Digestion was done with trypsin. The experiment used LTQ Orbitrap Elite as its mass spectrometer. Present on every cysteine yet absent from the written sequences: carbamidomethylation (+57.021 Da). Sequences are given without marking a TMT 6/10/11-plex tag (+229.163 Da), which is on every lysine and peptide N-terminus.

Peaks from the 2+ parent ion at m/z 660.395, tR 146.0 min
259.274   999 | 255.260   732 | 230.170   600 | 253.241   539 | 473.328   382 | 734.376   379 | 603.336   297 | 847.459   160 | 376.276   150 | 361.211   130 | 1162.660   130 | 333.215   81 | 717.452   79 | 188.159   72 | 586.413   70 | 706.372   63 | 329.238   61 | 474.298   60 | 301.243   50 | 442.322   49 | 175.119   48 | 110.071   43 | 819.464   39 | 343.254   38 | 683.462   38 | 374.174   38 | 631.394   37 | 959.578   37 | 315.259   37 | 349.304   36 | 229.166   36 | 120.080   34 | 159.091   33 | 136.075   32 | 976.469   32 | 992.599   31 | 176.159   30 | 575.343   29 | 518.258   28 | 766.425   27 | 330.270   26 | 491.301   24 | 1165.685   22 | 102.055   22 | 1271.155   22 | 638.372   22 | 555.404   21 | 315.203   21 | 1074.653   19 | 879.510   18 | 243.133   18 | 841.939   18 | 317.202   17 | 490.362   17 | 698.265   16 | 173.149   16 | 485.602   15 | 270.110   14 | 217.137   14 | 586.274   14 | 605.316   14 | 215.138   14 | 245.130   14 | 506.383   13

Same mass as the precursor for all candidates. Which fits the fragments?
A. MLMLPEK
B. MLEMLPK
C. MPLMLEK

Option B.

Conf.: 99%
Fragment annotation: 102.055 -> Imm-E | 230.170 -> cleaved tag | 333.215 -> a1+ | 361.211 -> b1+ | 374.174 -> internal-LEM | 376.276 -> y1+ | 473.328 -> y2+ | 474.298 -> b2+ | 575.343 -> a3+ | 586.413 -> y3+ | 603.336 -> b3+ | 717.452 -> y4+ | 734.376 -> b4+ | 819.464 -> a5+ | 847.459 -> b5+ | 959.578 -> y6+